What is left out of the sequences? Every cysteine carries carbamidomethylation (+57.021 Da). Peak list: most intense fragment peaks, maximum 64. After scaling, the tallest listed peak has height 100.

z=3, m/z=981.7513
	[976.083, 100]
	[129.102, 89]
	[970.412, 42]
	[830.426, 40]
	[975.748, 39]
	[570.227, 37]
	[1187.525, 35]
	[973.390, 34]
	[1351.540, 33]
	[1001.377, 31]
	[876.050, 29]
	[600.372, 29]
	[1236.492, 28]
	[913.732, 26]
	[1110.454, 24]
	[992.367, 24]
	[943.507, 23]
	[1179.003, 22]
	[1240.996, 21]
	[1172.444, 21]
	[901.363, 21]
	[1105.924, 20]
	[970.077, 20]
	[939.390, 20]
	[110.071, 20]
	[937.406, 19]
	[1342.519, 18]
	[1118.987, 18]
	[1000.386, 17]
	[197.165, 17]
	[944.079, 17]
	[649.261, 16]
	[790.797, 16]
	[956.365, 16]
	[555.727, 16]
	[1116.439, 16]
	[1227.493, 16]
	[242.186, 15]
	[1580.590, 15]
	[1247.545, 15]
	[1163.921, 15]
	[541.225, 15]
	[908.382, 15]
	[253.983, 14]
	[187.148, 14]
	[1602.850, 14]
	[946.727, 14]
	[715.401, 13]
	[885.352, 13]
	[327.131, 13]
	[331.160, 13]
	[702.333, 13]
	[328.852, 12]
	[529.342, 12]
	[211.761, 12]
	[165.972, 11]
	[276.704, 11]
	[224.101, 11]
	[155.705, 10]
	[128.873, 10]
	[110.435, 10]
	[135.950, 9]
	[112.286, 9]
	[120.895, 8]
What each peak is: nothing assigned
Candidates: none found
Neutral mass: 2942.232 Da

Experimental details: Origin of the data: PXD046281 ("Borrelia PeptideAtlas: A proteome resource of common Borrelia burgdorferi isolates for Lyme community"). The specimen is from Borreliella burgdorferi. Experimental condition: run type: fraction series; strain: B31-5A4; extract: total proteome, high pH reversed-phase fractionation; fraction: fraction 6.